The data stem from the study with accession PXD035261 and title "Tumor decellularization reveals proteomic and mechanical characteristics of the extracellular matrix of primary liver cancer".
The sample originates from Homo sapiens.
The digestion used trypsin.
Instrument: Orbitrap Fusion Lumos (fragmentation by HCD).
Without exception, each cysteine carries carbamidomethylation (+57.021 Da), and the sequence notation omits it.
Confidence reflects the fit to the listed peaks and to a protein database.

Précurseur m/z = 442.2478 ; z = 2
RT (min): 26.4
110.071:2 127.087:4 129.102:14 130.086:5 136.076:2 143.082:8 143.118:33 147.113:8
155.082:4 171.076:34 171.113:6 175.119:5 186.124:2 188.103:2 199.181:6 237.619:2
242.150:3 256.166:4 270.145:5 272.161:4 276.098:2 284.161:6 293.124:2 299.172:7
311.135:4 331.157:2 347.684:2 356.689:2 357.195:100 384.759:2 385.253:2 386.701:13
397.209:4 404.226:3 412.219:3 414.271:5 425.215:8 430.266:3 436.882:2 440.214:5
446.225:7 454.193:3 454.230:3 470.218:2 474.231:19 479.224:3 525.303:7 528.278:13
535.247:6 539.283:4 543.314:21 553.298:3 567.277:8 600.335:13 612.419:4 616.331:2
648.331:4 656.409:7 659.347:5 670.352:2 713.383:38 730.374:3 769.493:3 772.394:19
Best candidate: GLP[Oxidation]GP[Oxidation]P[Oxidation]GIK 0.85
PTMs: oxidation on P3, oxidation on P5 and oxidation on P6
Bond coverage: 6 of 8
Neutral mass: 882.481 Da
Fragment ions:
110.071:2(unassigned) 127.087:4(unassigned) 129.102:14(y(1)-18) 130.086:5(y(1)-17) 136.076:2(unassigned) 143.082:8(int. P[Oxidation]G-28) 143.118:33(a(2)) 147.113:8(y(1))
155.082:4(unassigned) 171.076:34(int. P[Oxidation]G) 171.113:6(b(2)) 175.119:5(unassigned) 186.124:2(unassigned) 188.103:2(unassigned) 199.181:6(unassigned) 237.619:2(unassigned)
242.150:3(unassigned) 256.166:4(a(3)) 270.145:5(unassigned) 272.161:4(y(5)^2) 276.098:2(unassigned) 284.161:6(b(3)) 293.124:2(unassigned) 299.172:7(unassigned)
311.135:4(unassigned) 331.157:2(unassigned) 347.684:2(unassigned) 356.689:2(unassigned) 357.195:100(y(7)^2) 384.759:2(unassigned) 385.253:2(unassigned) 386.701:13(unassigned)
397.209:4(int. LP[Oxidation]GP[Oxidation]) 404.226:3(unassigned) 412.219:3(unassigned) 414.271:5(unassigned) 425.215:8(unassigned) 430.266:3(y(4)) 436.882:2(unassigned) 440.214:5(unassigned)
446.225:7(unassigned) 454.193:3(int. P[Oxidation]GP[Oxidation]P[Oxidation]G) 454.230:3(b(5)) 470.218:2(unassigned) 474.231:19(unassigned) 479.224:3(unassigned) 525.303:7(unassigned) 528.278:13(unassigned)
535.247:6(unassigned) 539.283:4(a(6)) 543.314:21(y(5)) 553.298:3(unassigned) 567.277:8(b(6)) 600.335:13(y(6)) 612.419:4(unassigned) 616.331:2(unassigned)
648.331:4(unassigned) 656.409:7(unassigned) 659.347:5(unassigned) 670.352:2(unassigned) 713.383:38(y(7)) 730.374:3(unassigned) 769.493:3(unassigned) 772.394:19(unassigned)